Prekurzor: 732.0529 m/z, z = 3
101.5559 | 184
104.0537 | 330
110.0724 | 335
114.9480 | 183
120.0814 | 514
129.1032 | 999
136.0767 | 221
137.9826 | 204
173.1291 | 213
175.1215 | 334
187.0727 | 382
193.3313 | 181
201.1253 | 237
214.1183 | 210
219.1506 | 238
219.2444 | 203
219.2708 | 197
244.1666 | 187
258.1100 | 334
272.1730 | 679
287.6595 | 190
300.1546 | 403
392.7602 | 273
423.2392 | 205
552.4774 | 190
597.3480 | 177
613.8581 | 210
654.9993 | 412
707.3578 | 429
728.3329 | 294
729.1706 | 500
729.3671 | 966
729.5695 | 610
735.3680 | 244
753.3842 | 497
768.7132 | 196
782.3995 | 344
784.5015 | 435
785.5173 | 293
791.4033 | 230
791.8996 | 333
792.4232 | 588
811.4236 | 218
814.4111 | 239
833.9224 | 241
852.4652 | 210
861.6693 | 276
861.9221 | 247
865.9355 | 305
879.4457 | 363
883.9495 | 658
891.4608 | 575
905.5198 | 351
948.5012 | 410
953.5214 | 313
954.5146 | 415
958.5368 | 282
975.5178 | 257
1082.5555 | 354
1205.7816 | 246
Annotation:
| m/z | ion |
|---|---|
| 891.4608 | y15++ |
| 120.0814 | imm F |
| 753.3842 | y6+ |
| 300.1546 | b3+ |
| 187.0727 | b2+ |
| 1082.5555 | y9+ |
| 782.3995 | y13-H2O++ |
| 175.1215 | y1+ |
| 791.8996 | y13++ isotope |
| 953.5214 | y8+ |
| 735.3680 | y6-H2O+ |
| 791.4033 | y13++ |
| 852.4652 | y7+ |
| 423.2392 | y3+ |
Proposed peptide: EGLLSLEQELETVSDKFTR (confidence 99%)
Modifications: none
Error: +9.3 ppm
Protein: MotA/TolQ/ExbB proton channel family (DEACI_2046, A0A8S0WI96)
Residues: 91-109
Species: Acididesulfobacillus acetoxydans
Observed mass: 2193.137 Da

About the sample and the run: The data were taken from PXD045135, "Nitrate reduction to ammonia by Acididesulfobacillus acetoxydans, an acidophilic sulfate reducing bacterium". Sample origin: Acididesulfobacillus acetoxydans. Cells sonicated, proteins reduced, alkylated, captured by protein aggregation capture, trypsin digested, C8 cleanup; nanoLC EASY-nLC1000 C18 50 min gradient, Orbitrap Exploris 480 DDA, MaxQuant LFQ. The sample: strain: DSM 29876; material: cells; medium: anoxic basal medium with glycerol and yeast extract; time: mid-exponential phase; treatment: nitrate as electron acceptor (20 mM nitrate). The digest was prepared with trypsin. Setup: Orbitrap Exploris 480, HCD.